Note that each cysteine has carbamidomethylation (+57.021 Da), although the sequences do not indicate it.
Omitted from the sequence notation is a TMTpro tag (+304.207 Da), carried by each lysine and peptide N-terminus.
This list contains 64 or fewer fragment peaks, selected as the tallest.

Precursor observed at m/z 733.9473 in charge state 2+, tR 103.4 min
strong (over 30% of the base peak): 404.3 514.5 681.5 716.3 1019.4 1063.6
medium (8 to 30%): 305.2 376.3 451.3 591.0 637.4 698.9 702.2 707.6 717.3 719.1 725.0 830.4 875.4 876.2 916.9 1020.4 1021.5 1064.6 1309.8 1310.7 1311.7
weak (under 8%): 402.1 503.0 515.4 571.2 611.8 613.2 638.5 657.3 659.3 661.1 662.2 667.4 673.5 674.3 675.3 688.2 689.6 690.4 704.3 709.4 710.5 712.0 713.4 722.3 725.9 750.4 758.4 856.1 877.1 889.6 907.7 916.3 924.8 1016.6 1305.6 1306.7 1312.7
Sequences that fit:
  VPSELWK - probable
PTMs: only the fixed ones
Monoisotopic mass: 1465.8790 Da
Precursor error: +0.7 ppm
Intensity explained: 32%
Backbone bonds with an ion: 4 of 6
Organism: Homo sapiens
Measured neutral mass: 1465.880 Da
Residues the ladder does not order: P2-E4
Peak assignments:
  451.3 y1
  637.4 y2
  750.4 y3
  1063.6 y6
  404.3 b1
  830.4 b5
  1016.6 b6
  376.3 a1
  725.0 parent-H2O 2+
  638.5 y2 isotope
  1064.6 y6 isotope

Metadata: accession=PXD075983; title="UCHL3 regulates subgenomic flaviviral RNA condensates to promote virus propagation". This sample is of Homo sapiens origin. Experimental condition: strain: HEK293; material: streptavidin pulldown of cell lysate; extract: biotinylated proteins (BASU proximity labelling, streptavidin enrichment); mixed conditions: ZIKV sfRNA-BoxB or control RNA motif, Zika virus or mock infection. Peptides were produced with trypsin as the protease. MS instrument: Q Exactive HF | fragmentation: CID. MS2 resolution: low (0.5 m/z tolerance).